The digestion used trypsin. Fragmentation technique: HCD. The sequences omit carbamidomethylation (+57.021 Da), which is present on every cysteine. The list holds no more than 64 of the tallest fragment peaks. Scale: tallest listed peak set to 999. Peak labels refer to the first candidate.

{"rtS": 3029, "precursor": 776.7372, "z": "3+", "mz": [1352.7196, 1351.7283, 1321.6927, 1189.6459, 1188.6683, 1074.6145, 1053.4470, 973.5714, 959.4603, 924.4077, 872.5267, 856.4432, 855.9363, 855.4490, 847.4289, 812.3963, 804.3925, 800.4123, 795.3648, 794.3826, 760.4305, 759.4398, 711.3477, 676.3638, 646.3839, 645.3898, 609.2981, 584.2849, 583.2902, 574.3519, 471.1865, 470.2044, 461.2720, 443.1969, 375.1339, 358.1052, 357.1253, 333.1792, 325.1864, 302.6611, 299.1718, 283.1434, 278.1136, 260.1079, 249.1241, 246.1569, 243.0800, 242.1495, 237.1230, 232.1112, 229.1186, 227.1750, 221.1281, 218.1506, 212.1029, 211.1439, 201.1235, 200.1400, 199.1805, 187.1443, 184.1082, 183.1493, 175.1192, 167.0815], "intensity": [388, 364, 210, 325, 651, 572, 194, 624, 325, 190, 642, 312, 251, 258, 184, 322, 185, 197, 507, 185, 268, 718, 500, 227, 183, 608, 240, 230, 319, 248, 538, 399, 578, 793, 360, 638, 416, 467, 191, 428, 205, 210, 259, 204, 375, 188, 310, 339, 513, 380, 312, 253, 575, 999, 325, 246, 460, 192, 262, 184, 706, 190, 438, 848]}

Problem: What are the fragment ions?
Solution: 199.1805 (int. LL-CO) | 200.1400 (y2-H2O+) | 201.1235 (y2-NH3+) | 218.1506 (y2+) | 221.1281 (int. TF-CO) | 227.1750 (int. LL) | 229.1186 (int. DL) | 232.1112 (a2+) | 242.1495 (int. LQ) | 243.0800 (b2-NH3+) | 249.1241 (int. TF) | 260.1079 (b2+) | 278.1136 (int. YN) | 299.1718 (int. LNA) | 333.1792 (y3+) | 357.1253 (b3-H2O+) | 358.1052 (b3-NH3+) | 375.1339 (b3+) | 461.2720 (y4+) | 470.2044 (b4-H2O+) | 471.1865 (b4-NH3+) | 574.3519 (y5+) | 583.2902 (b5-H2O+) | 584.2849 (b5-NH3+) | 645.3898 (y6+) | 676.3638 (y12++) | 711.3477 (b6-H2O+) | 759.4398 (y7+) | 800.4123 (y14++) | 812.3963 (b7-H2O+) | 855.4490 (y15-H2O++) | 855.9363 (y15-NH3++) | 856.4432 (y15-NH3++ iso1) | 872.5267 (y8+) | 959.4603 (b8-H2O+) | 973.5714 (y9+) | 1074.6145 (y10+) | 1188.6683 (y11+) | 1351.7283 (y12+)

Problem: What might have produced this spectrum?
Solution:
- QMDLLQTFYNTTLNALKDAK: very high